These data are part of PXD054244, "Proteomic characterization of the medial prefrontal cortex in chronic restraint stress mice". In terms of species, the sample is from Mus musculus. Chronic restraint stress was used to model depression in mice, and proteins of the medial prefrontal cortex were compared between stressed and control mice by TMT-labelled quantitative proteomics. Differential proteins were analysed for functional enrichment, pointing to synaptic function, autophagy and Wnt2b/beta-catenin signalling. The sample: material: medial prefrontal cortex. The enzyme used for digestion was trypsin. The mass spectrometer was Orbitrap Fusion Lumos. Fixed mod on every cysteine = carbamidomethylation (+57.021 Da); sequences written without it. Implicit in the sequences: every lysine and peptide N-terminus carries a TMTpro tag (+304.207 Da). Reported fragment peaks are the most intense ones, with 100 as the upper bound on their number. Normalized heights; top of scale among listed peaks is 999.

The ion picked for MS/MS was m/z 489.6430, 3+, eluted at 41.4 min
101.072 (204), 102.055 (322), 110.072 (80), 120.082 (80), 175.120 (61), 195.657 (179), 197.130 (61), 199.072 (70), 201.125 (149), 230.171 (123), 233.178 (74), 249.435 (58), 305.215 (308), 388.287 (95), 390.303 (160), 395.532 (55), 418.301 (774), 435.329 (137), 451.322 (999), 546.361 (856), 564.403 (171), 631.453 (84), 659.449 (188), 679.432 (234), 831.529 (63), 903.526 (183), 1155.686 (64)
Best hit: IQLEDIK - 0.90 or LQIEDLK - 0.05
Modifications: only the fixed ones
Formula: C54[13C]14H117N11[15N]4O19
Cleavages seen: 6 of 6
Observed mass: 1465.907 Da
Marked peaks (top candidate):
101.07  imm(Q)
102.06  imm(E)
305.22  whole tag
390.30  a1+
418.30  b1+
451.32  y1+
546.36  b2+
564.40  y2+
631.45  a3+
659.45  b3+
679.43  y3+
903.53  b5+